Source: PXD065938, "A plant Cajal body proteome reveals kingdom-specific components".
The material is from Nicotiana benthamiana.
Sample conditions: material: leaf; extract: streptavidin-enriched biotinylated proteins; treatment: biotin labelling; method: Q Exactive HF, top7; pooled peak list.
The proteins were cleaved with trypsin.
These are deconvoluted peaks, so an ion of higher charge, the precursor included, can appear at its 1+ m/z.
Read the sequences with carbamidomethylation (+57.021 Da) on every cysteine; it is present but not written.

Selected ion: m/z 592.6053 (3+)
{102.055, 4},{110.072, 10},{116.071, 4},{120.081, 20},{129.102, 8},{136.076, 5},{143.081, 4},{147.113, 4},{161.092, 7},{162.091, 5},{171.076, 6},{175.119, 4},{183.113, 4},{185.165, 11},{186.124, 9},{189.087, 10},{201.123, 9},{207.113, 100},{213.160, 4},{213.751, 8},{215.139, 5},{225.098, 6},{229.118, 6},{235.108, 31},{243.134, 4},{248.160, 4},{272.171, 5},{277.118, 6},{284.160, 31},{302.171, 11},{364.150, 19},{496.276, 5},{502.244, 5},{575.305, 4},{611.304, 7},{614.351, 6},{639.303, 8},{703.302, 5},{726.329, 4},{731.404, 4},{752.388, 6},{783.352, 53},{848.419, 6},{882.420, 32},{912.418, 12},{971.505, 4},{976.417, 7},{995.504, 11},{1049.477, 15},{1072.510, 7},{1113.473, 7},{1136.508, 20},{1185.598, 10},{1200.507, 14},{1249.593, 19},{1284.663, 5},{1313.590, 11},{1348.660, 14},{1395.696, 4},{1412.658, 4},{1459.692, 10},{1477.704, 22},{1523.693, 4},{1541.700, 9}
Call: SFEVLSHCLHM(+15.99)M(+15.99)PR
Chance of being right: 99%
Chemical formula: C75H118N22O22S3
Calculated monoisotopic mass: 1774.7953 Da
Intensity explained: 52%
Bonds covered: 9 of 13
Neutral mass: 1774.794 Da
Interpreted peaks:
m/z 175.119: y1
m/z 272.171: y2
m/z 703.302: y5
m/z 976.417: y7
m/z 1113.473: y8
m/z 1200.507: y9
m/z 1313.590: y10
m/z 1412.658: y11
m/z 1541.700: y12
m/z 235.108: b2
m/z 364.150: b3
m/z 502.244: y4-64
m/z 639.303: y5-64
m/z 752.388: y6-64
m/z 912.418: y7-64
m/z 1049.477: y8-64
m/z 1136.508: y9-64
m/z 1249.593: y10-64
m/z 1348.660: y11-64
m/z 1477.704: y12-64
m/z 1523.693: y12-18
m/z 207.113: a2
m/z 102.055: immonium E
m/z 110.072: immonium H
m/z 120.081: immonium F